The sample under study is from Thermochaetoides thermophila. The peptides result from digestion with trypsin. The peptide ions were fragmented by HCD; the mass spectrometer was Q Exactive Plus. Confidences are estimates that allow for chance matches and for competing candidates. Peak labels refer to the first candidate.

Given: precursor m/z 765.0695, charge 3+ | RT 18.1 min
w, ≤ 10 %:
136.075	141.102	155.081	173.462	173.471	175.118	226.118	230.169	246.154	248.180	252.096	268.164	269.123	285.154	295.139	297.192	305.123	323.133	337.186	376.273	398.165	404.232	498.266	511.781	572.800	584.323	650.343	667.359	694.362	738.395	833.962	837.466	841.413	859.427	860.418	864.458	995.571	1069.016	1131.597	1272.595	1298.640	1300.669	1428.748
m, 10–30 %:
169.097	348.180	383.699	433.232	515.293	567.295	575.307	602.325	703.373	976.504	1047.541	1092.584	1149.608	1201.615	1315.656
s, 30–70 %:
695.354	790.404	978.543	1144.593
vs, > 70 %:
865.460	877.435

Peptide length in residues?
Residue count: 21.

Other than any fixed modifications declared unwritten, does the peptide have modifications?
Yes: a TMT 6/10/11-plex tag on the N-terminus.

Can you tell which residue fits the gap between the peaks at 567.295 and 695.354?
Spacing 128.059 -> glutamine (Q), residue mass 128.059.

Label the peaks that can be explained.
y(1) 175.12
y(2) 246.15
y(5) 515.29
y(6) 602.33
y(7) 703.37
y(8) 790.40
y(9) 877.44
y(10) 976.50
y(11) 1047.54
y(12) 1144.59
y(12)(2+) 572.80
y(13) 1201.62
y(14) 1315.66
y(15) 1428.75
b(2) 404.23
b(3) 567.30
b(4) 695.35
b(6) 865.46
b(7) 978.54
b(8) 1092.58
b(9) 1149.61
y(5)-NH3 498.27
y(9)-H2O 859.43
y(14)-NH3 1298.64
b(9)-H2O 1131.60
b(11)-NH3 1300.67
a(4) 667.36
a(6) 837.47
int(PA-CO) 141.10
int(GP) 155.08
int(PA) 169.10
int(GPA) 226.12
int(PAV) 268.16
int(NGP) 269.12
int(ING) 285.15
immonium Y 136.08
tag ion 230.17

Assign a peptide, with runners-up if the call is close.
#1 [TMT6plex]-SSYQAVINGPAVSSTSPTAAR (0.99)

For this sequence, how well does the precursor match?
Since the calculated m/z is 765.0710, the error works out to -2.0 ppm.

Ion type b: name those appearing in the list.
b2, b3, b4, b6, b7, b8 and b9.